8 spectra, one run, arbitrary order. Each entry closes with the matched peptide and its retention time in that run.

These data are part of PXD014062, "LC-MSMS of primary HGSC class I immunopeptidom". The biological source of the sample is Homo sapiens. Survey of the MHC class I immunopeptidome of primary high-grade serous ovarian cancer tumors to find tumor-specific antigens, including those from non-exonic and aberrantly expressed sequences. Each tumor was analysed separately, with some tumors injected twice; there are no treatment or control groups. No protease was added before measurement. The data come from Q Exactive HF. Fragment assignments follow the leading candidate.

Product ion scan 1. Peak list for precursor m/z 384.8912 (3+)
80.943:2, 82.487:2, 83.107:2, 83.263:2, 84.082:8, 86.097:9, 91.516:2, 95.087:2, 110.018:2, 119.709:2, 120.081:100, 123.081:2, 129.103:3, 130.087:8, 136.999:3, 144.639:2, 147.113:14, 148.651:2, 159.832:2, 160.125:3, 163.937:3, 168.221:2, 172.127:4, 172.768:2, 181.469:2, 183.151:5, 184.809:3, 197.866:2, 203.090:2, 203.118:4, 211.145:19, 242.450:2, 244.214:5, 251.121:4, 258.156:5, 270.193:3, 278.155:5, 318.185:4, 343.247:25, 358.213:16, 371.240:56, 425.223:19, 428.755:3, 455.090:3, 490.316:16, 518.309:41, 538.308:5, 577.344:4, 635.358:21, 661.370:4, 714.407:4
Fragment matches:
- y1, 147.113
- y2, 278.155
- y3, 425.223
- y4, 538.308
- y5, 635.358
- y5^2, 318.185
- b2, 258.156
- b3, 371.240
- b4, 518.309
- y1-H2O, 129.103
- y1-NH3, 130.087
- a3, 343.247
- a4, 490.316
- PL-CO internal, 183.151
- PL internal, 211.145
- IFP internal, 358.213
- immonium K-NH3, 84.082
- immonium L/I, 86.097
- immonium F, 120.081
Top candidate: RTIFPLFMK
Confidence: secure, 99%
Eluted at 97.2 min

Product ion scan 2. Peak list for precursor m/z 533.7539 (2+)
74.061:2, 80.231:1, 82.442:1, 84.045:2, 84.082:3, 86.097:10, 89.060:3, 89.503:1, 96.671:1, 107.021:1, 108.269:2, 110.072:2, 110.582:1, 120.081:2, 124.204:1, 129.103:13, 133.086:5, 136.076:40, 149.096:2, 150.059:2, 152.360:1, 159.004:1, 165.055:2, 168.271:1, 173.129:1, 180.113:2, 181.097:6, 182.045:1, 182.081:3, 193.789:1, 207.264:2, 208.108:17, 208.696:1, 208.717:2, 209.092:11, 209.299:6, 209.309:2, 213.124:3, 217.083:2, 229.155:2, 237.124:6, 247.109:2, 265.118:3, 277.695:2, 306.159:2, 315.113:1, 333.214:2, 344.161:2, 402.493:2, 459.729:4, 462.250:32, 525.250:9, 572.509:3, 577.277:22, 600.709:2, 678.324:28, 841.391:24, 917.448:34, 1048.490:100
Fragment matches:
- y1, 150.059
- y2, 306.159
- y4, 462.250
- y5, 577.277
- y6, 678.324
- y7, 841.391
- b8, 917.448
- b2-H2O, 208.108
- b2-NH3, 209.092
- TD internal, 217.083
- YT-CO internal, 237.124
- YT-H2O internal, 247.109
- YT internal, 265.118
- immonium T, 74.061
- immonium Q-NH3, 84.045
- immonium Y, 136.076
Top candidate: QPYTDGVRM
Confidence: secure, 99%
Eluted at 49.6 min

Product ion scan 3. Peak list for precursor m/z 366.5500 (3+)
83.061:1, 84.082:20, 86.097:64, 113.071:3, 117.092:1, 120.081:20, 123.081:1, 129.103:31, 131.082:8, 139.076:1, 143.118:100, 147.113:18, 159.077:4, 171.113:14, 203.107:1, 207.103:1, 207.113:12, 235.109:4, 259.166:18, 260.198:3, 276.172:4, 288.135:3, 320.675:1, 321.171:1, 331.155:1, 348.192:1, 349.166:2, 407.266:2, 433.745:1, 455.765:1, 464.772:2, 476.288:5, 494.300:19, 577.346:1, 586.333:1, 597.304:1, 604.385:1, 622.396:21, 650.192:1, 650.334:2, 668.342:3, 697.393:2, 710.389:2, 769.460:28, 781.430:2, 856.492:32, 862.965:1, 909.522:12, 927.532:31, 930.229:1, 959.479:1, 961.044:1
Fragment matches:
- y1, 147.113
- y2, 260.198
- y3, 407.266
- y4, 494.300
- y5, 622.396
- y6, 769.460
- y7, 856.492
- y8, 927.532
- b2, 171.113
- y1-H2O, 129.103
- y4-H2O, 476.288
- y5-H2O, 604.385
- y8-H2O, 909.522
- b6-H2O, 586.333
- a2, 143.118
- AS-CO internal, 131.082
- AS internal, 159.077
- SF-CO internal, 207.113
- SF internal, 235.109
- FK internal, 276.172
- SFL internal, 348.192
- immonium K-NH3, 84.082
- immonium L/I, 86.097
- immonium F, 120.081
Top candidate: GLASFKSFLK
Confidence: secure, 99%
Eluted at 83.4 min

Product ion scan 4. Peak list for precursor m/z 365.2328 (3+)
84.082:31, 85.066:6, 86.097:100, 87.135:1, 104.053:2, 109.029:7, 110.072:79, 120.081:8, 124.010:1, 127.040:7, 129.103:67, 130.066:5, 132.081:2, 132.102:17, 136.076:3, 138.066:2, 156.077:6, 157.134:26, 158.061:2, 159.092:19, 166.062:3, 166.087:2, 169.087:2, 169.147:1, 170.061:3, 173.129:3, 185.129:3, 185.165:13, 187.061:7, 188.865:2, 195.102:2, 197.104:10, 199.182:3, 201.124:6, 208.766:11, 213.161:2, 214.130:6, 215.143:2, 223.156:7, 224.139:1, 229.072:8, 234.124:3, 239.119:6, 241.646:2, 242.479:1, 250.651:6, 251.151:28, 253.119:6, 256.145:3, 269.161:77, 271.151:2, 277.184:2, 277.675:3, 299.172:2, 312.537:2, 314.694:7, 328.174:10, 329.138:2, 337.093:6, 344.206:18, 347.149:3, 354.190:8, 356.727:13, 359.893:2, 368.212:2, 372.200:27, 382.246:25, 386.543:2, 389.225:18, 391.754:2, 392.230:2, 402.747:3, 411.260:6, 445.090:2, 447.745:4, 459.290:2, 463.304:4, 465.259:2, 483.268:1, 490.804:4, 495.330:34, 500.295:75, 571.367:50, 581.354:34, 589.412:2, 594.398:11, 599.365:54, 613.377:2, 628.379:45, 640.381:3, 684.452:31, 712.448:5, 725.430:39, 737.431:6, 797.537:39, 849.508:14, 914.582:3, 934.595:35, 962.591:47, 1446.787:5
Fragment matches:
- y1, 132.102
- y2, 269.161
- y3, 382.246
- y4, 495.330
- y5, 594.398
- b2, 214.130
- b3, 271.151
- b4, 372.200
- b5, 500.295
- b5^2, 250.651
- b6, 599.365
- b7, 712.448
- b7^2, 356.727
- b9, 962.591
- y2-H2O, 251.151
- b2-NH3, 197.104
- b4-H2O, 354.190
- b5-NH3, 483.268
- b5-H2O^2, 241.646
- b6-H2O, 581.354
- a4, 344.206
- a6, 571.367
- a7, 684.452
- a9, 934.595
- VI-CO internal, 185.165
- VI internal, 213.161
- VILH internal, 463.304
- immonium K-NH3, 84.082
- immonium L/I, 86.097
- immonium H, 110.072
Top candidate: GRGTKVILHL
Confidence: secure, 99%
Eluted at 58.3 min

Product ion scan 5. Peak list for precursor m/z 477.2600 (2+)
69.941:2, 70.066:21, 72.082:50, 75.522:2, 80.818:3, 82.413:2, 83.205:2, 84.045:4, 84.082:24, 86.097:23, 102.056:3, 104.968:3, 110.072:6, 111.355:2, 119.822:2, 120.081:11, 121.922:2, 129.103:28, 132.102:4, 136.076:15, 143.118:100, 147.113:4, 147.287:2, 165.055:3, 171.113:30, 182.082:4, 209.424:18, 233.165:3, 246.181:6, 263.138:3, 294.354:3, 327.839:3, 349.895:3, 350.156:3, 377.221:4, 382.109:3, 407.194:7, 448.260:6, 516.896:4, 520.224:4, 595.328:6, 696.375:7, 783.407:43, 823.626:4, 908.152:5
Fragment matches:
- y1, 147.113
- y2, 246.181
- y3, 377.221
- y4, 448.260
- y5, 595.328
- y6, 696.375
- y7, 783.407
- b2, 171.113
- y1-H2O, 129.103
- a2, 143.118
- FAM internal, 350.156
- STFA internal, 407.194
- immonium V, 72.082
- immonium K-NH3, 84.082
- immonium F, 120.081
Top candidate: AVSTFAMVK
Confidence: secure, 99%
Eluted at 59.7 min

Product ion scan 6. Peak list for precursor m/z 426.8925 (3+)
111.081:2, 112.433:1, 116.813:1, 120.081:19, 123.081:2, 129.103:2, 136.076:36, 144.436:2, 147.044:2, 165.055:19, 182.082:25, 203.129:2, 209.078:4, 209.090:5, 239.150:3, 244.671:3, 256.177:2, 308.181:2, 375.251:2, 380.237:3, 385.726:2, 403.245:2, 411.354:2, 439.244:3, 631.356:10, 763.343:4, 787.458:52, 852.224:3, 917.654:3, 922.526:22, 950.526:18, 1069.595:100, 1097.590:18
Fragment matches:
- y1, 182.082
- y5, 763.343
- b2, 256.177
- b3, 403.245
- b5, 631.356
- b6, 787.458
- b7, 950.526
- b8, 1097.590
- b2-NH3, 239.150
- a3, 375.251
- a7, 922.526
- a8, 1069.595
- immonium F, 120.081
- immonium Y, 136.076
Top candidate: VRFLDRYFY
Confidence: secure, 99%
Eluted at 87.7 min

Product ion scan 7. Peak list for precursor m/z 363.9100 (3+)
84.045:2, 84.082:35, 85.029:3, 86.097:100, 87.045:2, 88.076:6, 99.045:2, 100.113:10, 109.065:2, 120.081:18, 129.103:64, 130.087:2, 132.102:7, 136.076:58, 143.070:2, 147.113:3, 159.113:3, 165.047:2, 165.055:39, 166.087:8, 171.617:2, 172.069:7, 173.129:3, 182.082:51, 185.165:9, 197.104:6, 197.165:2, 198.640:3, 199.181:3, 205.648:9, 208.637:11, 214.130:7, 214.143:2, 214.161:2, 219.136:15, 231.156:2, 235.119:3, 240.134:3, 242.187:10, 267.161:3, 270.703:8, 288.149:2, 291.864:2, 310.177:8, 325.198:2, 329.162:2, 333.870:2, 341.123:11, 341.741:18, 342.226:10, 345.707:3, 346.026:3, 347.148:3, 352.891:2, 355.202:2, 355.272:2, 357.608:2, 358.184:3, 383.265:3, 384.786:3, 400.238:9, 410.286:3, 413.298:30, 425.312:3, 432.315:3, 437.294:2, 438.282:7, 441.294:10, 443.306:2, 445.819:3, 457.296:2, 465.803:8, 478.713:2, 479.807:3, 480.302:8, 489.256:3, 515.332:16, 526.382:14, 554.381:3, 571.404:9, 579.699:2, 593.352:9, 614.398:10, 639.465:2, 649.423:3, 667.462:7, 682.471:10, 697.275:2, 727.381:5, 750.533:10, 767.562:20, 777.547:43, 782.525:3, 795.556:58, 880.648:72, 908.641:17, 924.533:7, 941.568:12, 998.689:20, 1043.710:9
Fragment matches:
- y1, 182.082
- y5, 649.423
- b2, 214.130
- b3, 342.226
- b3^2, 171.617
- b4, 441.294
- b5, 554.381
- b6, 682.471
- b6^2, 341.741
- b7, 795.556
- b8, 908.641
- b2-NH3, 197.104
- b3-NH3, 325.198
- b7-H2O, 777.547
- b8-H2O^2, 445.819
- a4, 413.298
- a5, 526.382
- a7, 767.562
- a8, 880.648
- LKL internal, 355.272
- immonium K-NH3, 84.082
- immonium L/I, 86.097
- immonium Y, 136.076
Top candidate: GRKVLKLLY
Confidence: secure, 99%
Eluted at 60.9 min

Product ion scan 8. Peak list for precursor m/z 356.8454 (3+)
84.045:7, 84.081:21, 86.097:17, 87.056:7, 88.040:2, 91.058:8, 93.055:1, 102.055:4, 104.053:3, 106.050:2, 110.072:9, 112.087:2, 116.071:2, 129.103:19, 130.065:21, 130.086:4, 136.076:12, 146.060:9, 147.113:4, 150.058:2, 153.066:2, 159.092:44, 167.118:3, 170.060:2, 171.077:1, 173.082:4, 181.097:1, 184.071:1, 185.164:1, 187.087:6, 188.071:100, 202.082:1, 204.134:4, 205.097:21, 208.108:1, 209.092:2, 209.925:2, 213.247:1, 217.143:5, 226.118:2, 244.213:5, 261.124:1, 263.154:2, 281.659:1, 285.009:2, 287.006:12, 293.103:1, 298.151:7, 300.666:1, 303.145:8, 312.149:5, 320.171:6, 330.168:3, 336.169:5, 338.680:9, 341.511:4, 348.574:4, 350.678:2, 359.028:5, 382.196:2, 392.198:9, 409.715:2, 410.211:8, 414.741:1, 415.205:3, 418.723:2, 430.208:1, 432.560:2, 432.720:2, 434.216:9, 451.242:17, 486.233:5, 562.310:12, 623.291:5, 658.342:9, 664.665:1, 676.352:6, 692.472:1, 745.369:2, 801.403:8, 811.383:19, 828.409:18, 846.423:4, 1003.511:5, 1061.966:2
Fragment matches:
- y1, 205.097
- b2, 320.171
- b4, 434.216
- b5, 562.310
- b5^2, 281.659
- b6, 676.352
- b6^2, 338.680
- b7^2, 382.196
- b8^2, 432.720
- y1-H2O, 187.087
- b2-NH3, 303.145
- b6-H2O, 658.342
- b6-NH3^2, 330.168
- b7-H2O, 745.369
- b8-H2O, 846.423
- immonium K-NH3, 84.081
- immonium N, 87.056
- immonium R-NH3, 112.087
- immonium Y, 136.076
- immonium W, 159.092
Top candidate: YRGGKNSTW
Confidence: secure, 99%
Eluted at 27.1 min